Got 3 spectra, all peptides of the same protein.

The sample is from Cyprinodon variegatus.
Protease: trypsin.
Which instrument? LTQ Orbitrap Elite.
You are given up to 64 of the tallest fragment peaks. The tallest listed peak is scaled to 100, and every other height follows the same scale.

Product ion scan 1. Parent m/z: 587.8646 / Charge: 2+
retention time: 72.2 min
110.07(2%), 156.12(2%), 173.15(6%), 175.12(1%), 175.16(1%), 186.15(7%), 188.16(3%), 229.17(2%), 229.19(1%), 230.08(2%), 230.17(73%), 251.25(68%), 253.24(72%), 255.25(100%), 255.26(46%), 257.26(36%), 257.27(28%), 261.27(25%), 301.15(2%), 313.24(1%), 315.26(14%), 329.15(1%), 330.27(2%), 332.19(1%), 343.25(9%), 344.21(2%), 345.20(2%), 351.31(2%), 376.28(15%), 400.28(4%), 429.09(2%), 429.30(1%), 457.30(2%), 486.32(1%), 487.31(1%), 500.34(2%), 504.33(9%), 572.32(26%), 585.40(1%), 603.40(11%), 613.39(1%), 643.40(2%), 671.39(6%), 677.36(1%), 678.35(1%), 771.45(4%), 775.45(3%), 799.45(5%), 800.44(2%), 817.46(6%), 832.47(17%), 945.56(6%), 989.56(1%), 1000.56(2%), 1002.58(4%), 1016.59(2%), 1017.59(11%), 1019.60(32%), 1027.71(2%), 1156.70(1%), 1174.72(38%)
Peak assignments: 230.17 is intact tag | 315.26 is a1 | 343.25 is b1 | 376.28 is y1 | 400.28 is b2 | 429.30 is a3 | 457.30 is b3 | 486.32 is y2-H2O | 487.31 is y2-NH3 | 504.33 is y2 | 572.32 is b4 | 603.40 is y3 | 643.40 is a5 | 671.39 is b5 | 771.45 is a6 | 775.45 is y5 | 799.45 is b6 | 832.47 is y6 | 1174.72 is precursor
Suggested sequence: [+229.1629]-IGGDVQK[+229.1629]
Conf.: very strong, 99%

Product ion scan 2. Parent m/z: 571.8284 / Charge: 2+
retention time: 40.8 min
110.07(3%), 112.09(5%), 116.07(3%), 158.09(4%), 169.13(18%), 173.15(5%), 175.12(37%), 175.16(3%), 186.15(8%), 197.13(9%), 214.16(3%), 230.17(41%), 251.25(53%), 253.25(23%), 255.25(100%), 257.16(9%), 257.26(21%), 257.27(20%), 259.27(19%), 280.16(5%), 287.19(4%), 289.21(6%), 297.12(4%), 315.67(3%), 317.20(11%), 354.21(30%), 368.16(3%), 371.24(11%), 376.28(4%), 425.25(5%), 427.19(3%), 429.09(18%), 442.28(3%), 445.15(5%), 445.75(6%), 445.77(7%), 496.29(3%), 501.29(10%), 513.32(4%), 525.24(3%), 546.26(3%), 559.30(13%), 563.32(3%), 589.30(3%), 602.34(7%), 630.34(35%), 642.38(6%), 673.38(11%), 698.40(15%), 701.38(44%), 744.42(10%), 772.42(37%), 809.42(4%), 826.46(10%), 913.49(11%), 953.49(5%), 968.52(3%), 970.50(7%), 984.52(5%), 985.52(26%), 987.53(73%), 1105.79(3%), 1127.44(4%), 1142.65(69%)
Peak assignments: 112.09 is immonium R-NH3 | 158.09 is y1-NH3 | 175.12 is y1 | 230.17 is intact tag | 257.16 is y5^2+ | 289.21 is a1 | 317.20 is b1 | 354.21 is y3-NH3 | 371.24 is y3 | 425.25 is y4-NH3 | 442.28 is y4 | 496.29 is y5-NH3 | 513.32 is y5 | 559.30 is b4 | 563.32 is precursor-NH3^2+ | 602.34 is a5 | 630.34 is b5 | 673.38 is a6 | 698.40 is y8 | 701.38 is b6 | 744.42 is a7 | 772.42 is b7 | 809.42 is y9-NH3 | 826.46 is y9 | 1142.65 is precursor
Suggested sequence: [+229.1629]-SQGGAAAPVR
Conf.: very strong, 99%

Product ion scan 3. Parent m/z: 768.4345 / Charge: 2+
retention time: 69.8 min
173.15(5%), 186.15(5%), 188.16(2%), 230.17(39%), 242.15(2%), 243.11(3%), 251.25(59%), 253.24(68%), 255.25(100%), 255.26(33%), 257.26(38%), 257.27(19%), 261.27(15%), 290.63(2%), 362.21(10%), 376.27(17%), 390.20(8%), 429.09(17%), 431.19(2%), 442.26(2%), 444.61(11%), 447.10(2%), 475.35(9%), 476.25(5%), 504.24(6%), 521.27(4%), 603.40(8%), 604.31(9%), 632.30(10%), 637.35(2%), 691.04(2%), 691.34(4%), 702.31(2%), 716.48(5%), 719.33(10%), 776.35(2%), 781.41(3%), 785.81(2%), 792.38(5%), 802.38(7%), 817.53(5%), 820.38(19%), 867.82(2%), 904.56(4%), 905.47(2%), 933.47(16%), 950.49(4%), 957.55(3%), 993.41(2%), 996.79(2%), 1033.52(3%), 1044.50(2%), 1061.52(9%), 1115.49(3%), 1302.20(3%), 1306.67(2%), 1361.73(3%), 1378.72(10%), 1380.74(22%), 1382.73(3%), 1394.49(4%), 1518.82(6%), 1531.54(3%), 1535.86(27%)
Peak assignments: 230.17 is intact tag | 362.21 is a1 | 376.27 is y1 | 390.20 is b1 | 475.35 is y2 | 476.25 is a2 | 504.24 is b2 | 603.40 is y3 | 604.31 is a3 | 632.30 is b3 | 691.34 is a4 | 702.31 is b4-NH3 | 716.48 is y4 | 719.33 is b4 | 792.38 is a5 | 802.38 is b5-H2O | 817.53 is y5 | 820.38 is b5 | 904.56 is y6 | 905.47 is a6 | 933.47 is b6 | 1033.52 is a7 | 1044.50 is b7-NH3 | 1061.52 is b7 | 1535.86 is precursor
Suggested sequence: [+229.1629]-C[+57.0215]NQSTLQVK[+229.1629]
Conf.: very strong, 99%

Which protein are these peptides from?
Adenylyl cyclase-associated protein (A0A3Q2D8C3).

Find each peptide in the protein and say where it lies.
IGGDVQK (62-68), SQGGAAAPVR (287-296), CNQSTLQVK (357-365).

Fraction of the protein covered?
5%, that is 26 of 476 residues.